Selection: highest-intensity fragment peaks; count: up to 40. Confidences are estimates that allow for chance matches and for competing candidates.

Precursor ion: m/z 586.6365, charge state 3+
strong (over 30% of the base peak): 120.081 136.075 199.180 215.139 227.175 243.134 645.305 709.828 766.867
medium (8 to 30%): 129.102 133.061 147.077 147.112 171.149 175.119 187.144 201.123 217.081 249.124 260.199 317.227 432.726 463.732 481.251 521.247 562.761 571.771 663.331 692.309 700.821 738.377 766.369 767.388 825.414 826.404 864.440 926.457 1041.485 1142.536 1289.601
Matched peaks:
120.081	imm. F
136.075	imm. Y
175.119	y(1)
199.180	a(2)
215.139	internal LE-CO
217.081	internal TD
227.175	b(2)
243.134	internal LE
249.124	internal FT
317.227	y(2)
463.732	y(7)^2
521.247	y(8)^2
562.761	y(9)-H2O^2
571.771	y(9)^2
645.305	y(10)^2
700.821	y(11)-H2O^2
709.828	y(11)^2
738.377	y(5)
766.369	y(12)^2
766.867	y(12)^2 M+1
825.414	y(6)
926.457	y(7)
1041.485	y(8)
1142.536	y(9)
1289.601	y(10)
Peptide: LLLEFTDTSYEEK[Methyl]R
Probability: 75%
Close rivals: LLLEFTDTSYE[Methyl]EKR [5%]; LLLEFTDTSYEE[Methyl]KR [5%]
Neutral mass: 1756.888 Da

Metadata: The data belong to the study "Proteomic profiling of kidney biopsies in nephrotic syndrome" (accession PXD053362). organism=Homo sapiens. Experimental condition: material: laser-microdissected kidney biopsy tissue (FFPE); clinical group: idiopathic nephrotic syndrome. Protease for the digest: trypsin. The measurements used Orbitrap Exploris 480 as the mass spectrometer and HCD for fragmentation.